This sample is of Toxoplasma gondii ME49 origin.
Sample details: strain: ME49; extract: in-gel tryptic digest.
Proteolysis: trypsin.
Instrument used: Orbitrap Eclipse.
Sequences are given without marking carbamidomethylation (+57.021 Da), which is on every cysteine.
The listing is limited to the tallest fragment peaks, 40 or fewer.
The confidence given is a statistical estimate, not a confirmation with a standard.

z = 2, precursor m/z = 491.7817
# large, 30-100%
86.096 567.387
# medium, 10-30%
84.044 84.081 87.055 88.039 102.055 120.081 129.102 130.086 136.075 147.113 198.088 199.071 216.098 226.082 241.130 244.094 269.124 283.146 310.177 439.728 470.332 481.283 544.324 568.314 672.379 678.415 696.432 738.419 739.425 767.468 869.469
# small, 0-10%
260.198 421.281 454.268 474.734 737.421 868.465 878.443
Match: GGTAEPPLLK, high
Modified residues: none
Molecular formula: C44H75N11O14
Calculated mass: 981.5495 Da
Explained intensity: 58%
Bond coverage: 6 of 9
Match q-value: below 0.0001
Protein match: RRP12 HEAT domain-containing protein (TGME49_202980, S8GNM8)
Species: Toxoplasma gondii
Observed mass: 981.549 Da
Order not fixed by the main ion series: G1-T3, P7-L8
Peaks accounted for: y1 147.113, y2 260.198, y4 470.332, y5 567.387, y6 696.432, y7 767.468, b3 216.098, y1-H2O 129.102, y1-NH3 130.086, y6-H2O 678.415, y9-H2O(2+) 454.268, b3-H2O 198.088, b4-H2O 269.124, a2 87.055, int. PPLL 421.281, Imm-E-H2O 84.044, Imm-K-NH3 84.081, Imm-L/I 86.096, Imm-E 102.055